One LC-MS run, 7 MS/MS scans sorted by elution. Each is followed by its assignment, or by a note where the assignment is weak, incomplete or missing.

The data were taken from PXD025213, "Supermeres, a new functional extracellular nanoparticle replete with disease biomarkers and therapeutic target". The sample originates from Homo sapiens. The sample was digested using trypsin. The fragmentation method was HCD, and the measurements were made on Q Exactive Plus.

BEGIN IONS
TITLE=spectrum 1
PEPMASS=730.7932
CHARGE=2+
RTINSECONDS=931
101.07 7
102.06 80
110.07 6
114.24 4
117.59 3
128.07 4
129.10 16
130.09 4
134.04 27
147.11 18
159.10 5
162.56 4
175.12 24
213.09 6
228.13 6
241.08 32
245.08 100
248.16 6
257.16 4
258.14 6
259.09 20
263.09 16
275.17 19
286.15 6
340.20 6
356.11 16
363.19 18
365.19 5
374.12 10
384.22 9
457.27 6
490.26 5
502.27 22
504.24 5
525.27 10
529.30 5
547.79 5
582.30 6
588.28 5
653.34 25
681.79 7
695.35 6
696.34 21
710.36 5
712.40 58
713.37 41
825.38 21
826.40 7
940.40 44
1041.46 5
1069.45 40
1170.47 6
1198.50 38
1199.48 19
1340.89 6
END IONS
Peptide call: no reliable match

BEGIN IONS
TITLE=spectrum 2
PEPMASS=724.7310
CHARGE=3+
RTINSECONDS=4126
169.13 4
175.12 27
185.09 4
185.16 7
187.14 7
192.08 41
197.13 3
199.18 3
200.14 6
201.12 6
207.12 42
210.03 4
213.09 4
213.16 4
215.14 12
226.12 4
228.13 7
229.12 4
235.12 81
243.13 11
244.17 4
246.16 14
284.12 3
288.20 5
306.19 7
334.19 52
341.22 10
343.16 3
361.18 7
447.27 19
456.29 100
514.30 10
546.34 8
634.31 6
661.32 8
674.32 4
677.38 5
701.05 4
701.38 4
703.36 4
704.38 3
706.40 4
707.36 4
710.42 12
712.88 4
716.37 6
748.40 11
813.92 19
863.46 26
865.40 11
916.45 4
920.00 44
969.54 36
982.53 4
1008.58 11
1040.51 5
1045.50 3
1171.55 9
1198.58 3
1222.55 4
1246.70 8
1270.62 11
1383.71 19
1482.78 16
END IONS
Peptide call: [+26.0157]-AHVIVMAATNRPNSIDPALR - 75%
Fragment ions: y1 175.12, y2 288.20, y4 456.29, y9 982.53, y13^2 712.88, y14^2 748.40, y15^2 813.92, y16^2 863.46, y17^2 920.00, y18^2 969.54, b2 235.12, b3 334.19, b4 447.27, b5 546.34, b6 677.38, b13^2 701.38, y13-17^2 704.38, a2 207.12, a3 306.19, internal-DP-28 185.09, internal-VI-28 185.16, internal-SI 201.12, internal-DP 213.09, internal-VI 213.16, internal-ID 229.12, internal-DPA 284.12

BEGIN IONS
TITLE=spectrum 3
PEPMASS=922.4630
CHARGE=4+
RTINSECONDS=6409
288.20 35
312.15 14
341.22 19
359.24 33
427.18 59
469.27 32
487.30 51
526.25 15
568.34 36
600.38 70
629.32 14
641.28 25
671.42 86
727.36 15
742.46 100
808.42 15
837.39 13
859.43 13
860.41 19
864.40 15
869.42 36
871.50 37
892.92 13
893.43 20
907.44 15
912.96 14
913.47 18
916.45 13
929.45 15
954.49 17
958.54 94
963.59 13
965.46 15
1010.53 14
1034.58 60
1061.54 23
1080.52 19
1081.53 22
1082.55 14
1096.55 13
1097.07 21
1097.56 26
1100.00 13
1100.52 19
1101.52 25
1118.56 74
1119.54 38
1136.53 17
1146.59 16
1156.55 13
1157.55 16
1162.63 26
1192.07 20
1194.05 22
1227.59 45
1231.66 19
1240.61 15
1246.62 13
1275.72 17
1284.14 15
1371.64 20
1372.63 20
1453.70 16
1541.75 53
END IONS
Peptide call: not identified

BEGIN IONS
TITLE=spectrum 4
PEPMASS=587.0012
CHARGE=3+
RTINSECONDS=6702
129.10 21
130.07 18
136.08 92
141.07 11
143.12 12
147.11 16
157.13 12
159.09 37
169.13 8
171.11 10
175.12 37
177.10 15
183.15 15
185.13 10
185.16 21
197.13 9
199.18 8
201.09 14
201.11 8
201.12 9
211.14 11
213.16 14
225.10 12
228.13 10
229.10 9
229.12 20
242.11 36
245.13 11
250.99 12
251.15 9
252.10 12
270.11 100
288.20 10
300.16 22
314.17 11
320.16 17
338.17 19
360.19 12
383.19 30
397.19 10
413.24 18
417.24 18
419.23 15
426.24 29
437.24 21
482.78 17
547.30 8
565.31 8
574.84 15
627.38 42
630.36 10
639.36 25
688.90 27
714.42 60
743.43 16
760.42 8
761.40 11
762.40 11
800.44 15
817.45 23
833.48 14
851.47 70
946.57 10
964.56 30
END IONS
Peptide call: [+26.0157]-ENIVEAIIHSPELIR - 90%
Share of listed intensity explained: 57%
Cleavages seen: 10 of 14
Stretches of unproven order: E1-N2, A6-I7, P11-L13
Fragment ions: y1 175.12, y2 288.20, y5 627.38, y6 714.42, y7 851.47, y7^2 426.24, y8 964.56, y8^2 482.78, y10^2 574.84, y11^2 639.36, y12^2 688.90, b2 270.11, b3 383.19, y7-18^2 417.24, y11-18^2 630.36, b2-18 252.10, a2 242.11, internal-AI-28 157.13, internal-AI 185.13, internal-IV-28 185.16, internal-EA 201.09, internal-VE-28 201.12, internal-IV 213.16, internal-HS 225.10, internal-NI 228.13, internal-VE 229.12, internal-IH 251.15, internal-VEA 300.16, internal-IVEA 413.24

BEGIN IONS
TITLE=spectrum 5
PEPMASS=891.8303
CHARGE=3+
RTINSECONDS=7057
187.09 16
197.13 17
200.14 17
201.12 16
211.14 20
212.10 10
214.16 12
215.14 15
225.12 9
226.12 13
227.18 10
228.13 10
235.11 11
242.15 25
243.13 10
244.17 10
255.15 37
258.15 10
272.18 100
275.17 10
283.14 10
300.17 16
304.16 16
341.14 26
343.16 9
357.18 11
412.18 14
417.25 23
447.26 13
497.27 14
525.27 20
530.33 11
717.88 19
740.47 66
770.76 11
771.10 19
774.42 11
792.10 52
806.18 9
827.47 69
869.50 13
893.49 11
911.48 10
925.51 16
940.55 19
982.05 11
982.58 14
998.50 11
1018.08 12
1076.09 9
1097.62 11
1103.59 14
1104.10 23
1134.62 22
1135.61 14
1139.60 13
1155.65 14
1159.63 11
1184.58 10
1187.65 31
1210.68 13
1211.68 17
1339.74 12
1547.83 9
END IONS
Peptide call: WLPAGDALLQM[+15.9949]ITIH[+57.0215]LPSPVTAQK - 40%
Fragment ions: y2 275.17, y4 447.26, y8 827.47, y9 940.55, y10 1134.62, y16^2 925.51, y17^2 982.05, y20^2 1103.59, y22^2 1187.65, y22^3 792.10, b2 300.17, y2-17 258.15, y22-64^2 1155.65, a2 272.18, internal-PAG 226.12, internal-PAGD 341.14, internal-GDAL 357.18, internal-PAGDA 412.18, internal-PVTAQ 497.27, internal-PAGDAL 525.27, y20^2 M+1 1104.10

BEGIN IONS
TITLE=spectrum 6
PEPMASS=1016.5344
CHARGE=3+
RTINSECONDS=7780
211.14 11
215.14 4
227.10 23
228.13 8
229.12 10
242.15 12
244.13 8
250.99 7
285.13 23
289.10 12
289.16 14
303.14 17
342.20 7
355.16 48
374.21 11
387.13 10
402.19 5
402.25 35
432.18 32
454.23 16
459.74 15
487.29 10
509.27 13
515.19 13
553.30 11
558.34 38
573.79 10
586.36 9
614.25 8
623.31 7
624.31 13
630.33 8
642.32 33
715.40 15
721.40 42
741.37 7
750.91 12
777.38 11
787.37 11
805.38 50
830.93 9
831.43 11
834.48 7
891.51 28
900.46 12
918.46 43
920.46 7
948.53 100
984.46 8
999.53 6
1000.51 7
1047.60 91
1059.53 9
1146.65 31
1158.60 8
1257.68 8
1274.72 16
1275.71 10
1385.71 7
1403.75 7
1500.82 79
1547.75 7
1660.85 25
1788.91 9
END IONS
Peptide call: [+42.0106]-LM[+15.9949]EPIYLVEIQC[+57.0215]PEQVVGGIYGVLNR - 75%
Fragment ions: y2 289.16, y3 402.25, y5 558.34, y6 721.40, y7 834.48, y8 891.51, y9 948.53, y10 1047.60, y12 1274.72, y14 1500.82, y14^2 750.91, y15 1660.85, y15^2 830.93, y16 1788.91, b2 303.14, b3 432.18, b5 642.32, b6 805.38, b7 918.46, b12 1547.75, b2-18 285.13, b5-18 624.31, b6-18 787.37, b7-18 900.46, b8-18 999.53, a6 777.38, internal-PI 211.14, internal-EP 227.10, internal-QV 228.13, internal-VE 229.12, internal-IQ 242.15, internal-QC[+57.0215] 289.10, internal-LVE 342.20, internal-PEQ 355.16, internal-PIY 374.21, internal-C[+57.0215]PE 387.13, internal-PEQV 454.23, internal-PIYL 487.29, internal-QC[+57.0215]PE 515.19, internal-PEQVV 553.30, internal-PIYLV 586.36, internal-PIYLVE 715.40, y15^2 M+1 831.43

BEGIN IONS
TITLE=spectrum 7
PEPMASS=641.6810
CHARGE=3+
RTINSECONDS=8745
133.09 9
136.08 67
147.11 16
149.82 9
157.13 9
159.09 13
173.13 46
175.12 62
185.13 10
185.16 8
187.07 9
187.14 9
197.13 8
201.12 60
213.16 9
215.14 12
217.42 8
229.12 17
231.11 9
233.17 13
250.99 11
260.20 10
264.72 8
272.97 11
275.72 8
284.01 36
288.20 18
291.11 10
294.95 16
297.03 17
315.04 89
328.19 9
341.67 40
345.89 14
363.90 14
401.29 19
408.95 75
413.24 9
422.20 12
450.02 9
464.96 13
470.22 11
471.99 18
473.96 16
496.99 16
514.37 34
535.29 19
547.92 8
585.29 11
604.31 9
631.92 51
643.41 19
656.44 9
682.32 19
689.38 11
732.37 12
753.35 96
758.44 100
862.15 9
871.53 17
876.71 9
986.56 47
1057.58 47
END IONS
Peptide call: [+42.0106]-EHLLM[+15.9949]ALADLDELLIR - 80%
Fragment ions: y1 175.12, y2 288.20, y3 401.29, y4 514.37, y5 643.41, y6 758.44, y7 871.53, y8 986.56, y9 1057.58, b3 422.20, b4 535.29, b5 682.32, b5^2 341.67, b6 753.35, b2-18 291.11, internal-LADL 413.24